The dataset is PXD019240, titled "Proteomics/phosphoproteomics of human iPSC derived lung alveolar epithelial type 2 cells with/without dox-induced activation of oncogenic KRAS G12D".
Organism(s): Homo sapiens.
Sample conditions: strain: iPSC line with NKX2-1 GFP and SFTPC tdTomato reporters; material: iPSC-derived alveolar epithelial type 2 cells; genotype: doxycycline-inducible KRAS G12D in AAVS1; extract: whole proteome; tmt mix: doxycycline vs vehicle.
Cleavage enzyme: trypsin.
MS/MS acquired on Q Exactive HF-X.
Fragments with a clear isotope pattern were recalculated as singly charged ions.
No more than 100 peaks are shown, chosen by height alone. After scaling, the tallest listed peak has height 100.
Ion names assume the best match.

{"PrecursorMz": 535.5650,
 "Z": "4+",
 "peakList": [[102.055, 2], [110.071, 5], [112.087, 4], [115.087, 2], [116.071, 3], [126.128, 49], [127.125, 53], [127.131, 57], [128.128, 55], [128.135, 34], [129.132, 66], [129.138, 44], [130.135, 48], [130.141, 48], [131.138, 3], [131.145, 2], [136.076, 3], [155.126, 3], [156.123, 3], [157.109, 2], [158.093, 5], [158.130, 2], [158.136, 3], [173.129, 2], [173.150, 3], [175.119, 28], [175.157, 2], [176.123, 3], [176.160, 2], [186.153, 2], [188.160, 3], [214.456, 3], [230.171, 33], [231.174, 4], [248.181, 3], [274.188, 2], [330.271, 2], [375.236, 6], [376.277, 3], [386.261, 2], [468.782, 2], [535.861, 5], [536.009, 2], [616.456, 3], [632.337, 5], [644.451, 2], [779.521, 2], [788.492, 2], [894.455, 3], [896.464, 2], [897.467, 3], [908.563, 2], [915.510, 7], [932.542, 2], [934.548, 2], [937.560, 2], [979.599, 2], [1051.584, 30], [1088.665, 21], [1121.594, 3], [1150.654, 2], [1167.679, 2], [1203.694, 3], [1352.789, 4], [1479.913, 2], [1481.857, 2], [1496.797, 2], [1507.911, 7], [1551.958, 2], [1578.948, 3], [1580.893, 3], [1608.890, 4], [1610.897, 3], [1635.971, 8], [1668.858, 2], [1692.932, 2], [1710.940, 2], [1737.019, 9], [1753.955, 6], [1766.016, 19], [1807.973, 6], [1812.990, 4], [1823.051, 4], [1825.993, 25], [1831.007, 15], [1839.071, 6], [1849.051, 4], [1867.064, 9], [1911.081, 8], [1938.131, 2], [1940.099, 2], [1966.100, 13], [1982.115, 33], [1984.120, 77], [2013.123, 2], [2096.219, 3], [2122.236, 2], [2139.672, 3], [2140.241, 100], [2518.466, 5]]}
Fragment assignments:
- y1, 175.119
- y2, 274.188
- y3, 375.236
- y6, 632.337
- y8, 1088.665
- y9, 1203.694
- b2, 644.451
- b4²⁺, 468.782
- b5, 1051.584
- b6, 1150.654
- b7, 1507.911
- b8, 1578.948
- b9, 1635.971
- y1-H2O, 157.109
- y1-NH3, 158.093
- b11-NH3, 1849.051
- a2, 616.456
- a3, 779.521
- a7, 1479.913
- immonium E, 102.055
- immonium R-NH3, 112.087
- immonium Y, 136.076
- intact tag, 230.171
- reporter, 126.128
- reporter, 127.125
- reporter, 127.131
- reporter, 128.128
- reporter, 128.135
- reporter, 129.132
- reporter, 129.138
- reporter, 130.135
- reporter, 130.141
- reporter, 131.138
- reporter, 131.145
- y1 isotope, 176.123
- intact tag isotope, 231.174
Call: (tmt)-GK(tmt)YEDVK(tmt)AGETVR
Certainty: 99%
Molecular formula: C86[13C]12H162N21[15N]3O28
Mass error: +0.2 ppm
Cleavages seen: 10 of 12
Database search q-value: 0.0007